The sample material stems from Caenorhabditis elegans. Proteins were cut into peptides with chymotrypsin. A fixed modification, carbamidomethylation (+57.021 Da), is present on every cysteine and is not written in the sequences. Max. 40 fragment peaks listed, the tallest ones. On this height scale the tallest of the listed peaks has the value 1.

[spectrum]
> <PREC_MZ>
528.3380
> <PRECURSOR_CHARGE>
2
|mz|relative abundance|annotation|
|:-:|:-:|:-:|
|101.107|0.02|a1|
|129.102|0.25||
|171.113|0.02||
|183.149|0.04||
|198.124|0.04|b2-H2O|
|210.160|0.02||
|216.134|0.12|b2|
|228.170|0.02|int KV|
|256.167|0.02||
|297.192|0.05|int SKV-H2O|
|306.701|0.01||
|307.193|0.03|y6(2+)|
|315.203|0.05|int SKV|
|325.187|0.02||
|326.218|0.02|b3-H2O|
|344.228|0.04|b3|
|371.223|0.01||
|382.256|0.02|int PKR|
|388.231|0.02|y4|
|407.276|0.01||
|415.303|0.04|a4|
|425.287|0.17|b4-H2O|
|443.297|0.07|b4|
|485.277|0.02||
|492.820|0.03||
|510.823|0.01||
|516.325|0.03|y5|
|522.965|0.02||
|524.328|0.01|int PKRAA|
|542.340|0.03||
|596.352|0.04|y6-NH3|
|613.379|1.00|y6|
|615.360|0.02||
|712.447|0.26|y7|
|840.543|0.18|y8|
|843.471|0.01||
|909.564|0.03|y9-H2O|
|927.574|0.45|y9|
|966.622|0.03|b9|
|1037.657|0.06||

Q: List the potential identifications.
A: KSKVPKRAAA
Match probability: 0.99
Close rivals: nothing close

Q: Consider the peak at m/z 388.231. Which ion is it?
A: Peak at m/z 388.231, assigned y4: the last 4 residues (RAAA), charge 1+.

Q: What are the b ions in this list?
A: b2, b3, b4 and b9.